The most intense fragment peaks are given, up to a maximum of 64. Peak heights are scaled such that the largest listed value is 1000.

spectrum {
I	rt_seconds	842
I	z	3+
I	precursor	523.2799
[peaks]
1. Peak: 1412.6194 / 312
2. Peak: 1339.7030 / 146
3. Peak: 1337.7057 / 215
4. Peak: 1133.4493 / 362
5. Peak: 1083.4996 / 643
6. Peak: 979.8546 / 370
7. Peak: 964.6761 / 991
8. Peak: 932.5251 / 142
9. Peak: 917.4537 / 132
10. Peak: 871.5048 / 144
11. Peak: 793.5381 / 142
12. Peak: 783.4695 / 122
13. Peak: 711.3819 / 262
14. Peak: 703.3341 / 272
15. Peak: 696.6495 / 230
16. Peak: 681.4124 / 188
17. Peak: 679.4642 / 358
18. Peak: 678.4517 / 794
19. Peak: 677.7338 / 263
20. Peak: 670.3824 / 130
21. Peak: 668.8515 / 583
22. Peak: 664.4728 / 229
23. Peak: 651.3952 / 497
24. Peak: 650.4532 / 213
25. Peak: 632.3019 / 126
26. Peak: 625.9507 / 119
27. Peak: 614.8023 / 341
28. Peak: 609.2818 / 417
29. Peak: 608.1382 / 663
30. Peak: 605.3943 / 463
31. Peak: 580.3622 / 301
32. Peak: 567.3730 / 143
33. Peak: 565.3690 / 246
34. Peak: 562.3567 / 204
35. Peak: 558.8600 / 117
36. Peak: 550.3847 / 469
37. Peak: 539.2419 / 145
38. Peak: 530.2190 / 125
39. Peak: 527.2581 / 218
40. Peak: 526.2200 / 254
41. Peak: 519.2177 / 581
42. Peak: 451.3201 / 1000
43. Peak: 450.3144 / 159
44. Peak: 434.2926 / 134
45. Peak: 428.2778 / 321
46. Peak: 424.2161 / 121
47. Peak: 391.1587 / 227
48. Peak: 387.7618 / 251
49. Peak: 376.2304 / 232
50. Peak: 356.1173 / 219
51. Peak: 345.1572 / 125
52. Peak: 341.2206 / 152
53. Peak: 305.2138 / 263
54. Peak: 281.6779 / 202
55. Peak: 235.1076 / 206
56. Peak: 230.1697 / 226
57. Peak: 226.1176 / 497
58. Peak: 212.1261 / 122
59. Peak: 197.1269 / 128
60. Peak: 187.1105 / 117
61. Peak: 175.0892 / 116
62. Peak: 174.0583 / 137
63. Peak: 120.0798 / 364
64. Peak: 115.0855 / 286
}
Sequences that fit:
#1 DFQQLADVAEK(+304.21) (confidence 99%)
Mods: a TMTpro tag on K11; Chemical formula: C63[13C]7H111N15[15N]2O23; Calculated monoisotopic mass: 1566.8214 Da; Mass error: -2.3 ppm; Intensity explained: 24%; Protein: Maturin (MTURN, Q8N3F0); Location: 2-12; Stretches of unproven order: D1-Q3, D7-V8
Identified fragments: immonium F 120.0798, a2 235.1076, y2-18^2 281.6779, cleaved tag 305.2138, b3 391.1587, y1-17 434.2926, y1 451.3201, b4 519.2177, y2-18 562.3567, y2 580.3622, b5 632.3019, y3 651.3952, b6 703.3341

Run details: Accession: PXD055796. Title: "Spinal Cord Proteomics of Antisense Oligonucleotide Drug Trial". The sample was taken from Homo sapiens. Sample details: run type: fraction series; material: spinal cord tissue; extract: high-pH reversed-phase peptide fraction; fraction: 55. Protein cleavage by trypsin. Fragment spectra were generated by HCD and measured on Orbitrap Astral.